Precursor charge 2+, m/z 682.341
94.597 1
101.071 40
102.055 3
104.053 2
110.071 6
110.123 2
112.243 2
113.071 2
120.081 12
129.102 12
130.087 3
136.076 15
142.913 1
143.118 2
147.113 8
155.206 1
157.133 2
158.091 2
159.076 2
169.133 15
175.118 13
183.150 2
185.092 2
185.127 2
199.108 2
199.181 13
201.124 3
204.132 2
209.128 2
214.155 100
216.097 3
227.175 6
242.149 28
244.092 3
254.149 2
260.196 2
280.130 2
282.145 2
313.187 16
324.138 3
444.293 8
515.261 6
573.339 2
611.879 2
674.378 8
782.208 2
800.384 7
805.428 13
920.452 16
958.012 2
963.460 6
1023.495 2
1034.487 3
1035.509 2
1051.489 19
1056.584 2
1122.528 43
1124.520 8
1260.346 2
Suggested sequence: [Carbamidomethyl]-AIAMDMTEGLVR
P(correct): 0.65
Neutral mass: 1362.667 Da
Peaks accounted for: 101.07 -> a1 | 102.06 -> E immonium | 104.05 -> M immonium | 157.13 -> internal-IA-CO | 158.09 -> y1-NH3 | 175.12 -> y1 | 185.13 -> internal-IA | 214.16 -> a2 | 242.15 -> b2 | 313.19 -> b3 | 444.29 -> y4 | 573.34 -> y5 | 674.38 -> y6 | 805.43 -> y7 | 920.45 -> y8 | 1051.49 -> y9 | 1122.53 -> y10

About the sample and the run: The sample was digested using trypsin.